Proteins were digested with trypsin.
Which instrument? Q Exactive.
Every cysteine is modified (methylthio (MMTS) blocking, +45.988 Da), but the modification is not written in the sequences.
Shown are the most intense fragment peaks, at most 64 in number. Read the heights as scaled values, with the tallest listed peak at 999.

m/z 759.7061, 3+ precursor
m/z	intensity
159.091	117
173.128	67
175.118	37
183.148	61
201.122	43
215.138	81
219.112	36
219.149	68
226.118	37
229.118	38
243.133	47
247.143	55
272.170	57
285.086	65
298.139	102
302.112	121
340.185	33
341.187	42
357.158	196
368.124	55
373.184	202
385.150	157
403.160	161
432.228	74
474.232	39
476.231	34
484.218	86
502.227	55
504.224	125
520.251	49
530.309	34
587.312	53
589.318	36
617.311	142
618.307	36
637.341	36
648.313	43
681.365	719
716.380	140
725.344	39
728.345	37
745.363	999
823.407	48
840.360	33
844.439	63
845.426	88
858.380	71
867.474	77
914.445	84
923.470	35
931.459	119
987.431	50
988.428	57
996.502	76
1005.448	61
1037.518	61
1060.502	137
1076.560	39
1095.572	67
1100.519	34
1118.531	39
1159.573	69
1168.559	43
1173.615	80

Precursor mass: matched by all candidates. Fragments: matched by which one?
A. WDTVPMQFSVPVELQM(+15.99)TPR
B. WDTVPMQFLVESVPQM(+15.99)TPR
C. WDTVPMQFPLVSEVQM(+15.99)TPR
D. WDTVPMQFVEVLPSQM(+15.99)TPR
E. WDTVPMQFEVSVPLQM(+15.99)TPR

Answer: B, WDTVPMQFLVESVPQM(+15.99)TPR. b and y ion matches: 9 for A, 16 for B, 9 for C, 10 for D and 9 for E.

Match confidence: 0.99
Labelled peaks:
imm W: 159.091
TV-CO internal: 173.128
y1: 175.118
TV internal: 201.122
PQ internal: 226.118
VE internal: 229.118
y2: 272.170
b2: 302.112
y6-CH4SO++: 341.187
PMQ internal: 357.158
y6++: 373.184
b3-H2O: 385.150
b3: 403.160
a4: 474.232
b4-H2O: 484.218
b4: 502.227
PMQF internal: 504.224
y4: 520.251
PMQFL internal: 617.311
y5: 648.313
y6-CH4SO: 681.365
PMQFLV internal: 716.380
y6-NH3: 728.345
y6: 745.363
b7-H2O: 840.360
y7: 844.439
b7: 858.380
y8-NH3: 914.445
y8: 931.459
b8-H2O: 987.431
b8-NH3: 988.428
y9-CH4SO: 996.502
b8: 1005.448
y9: 1060.502
y10-CH4SO: 1095.572
b9-H2O: 1100.519
b9: 1118.531
y10: 1159.573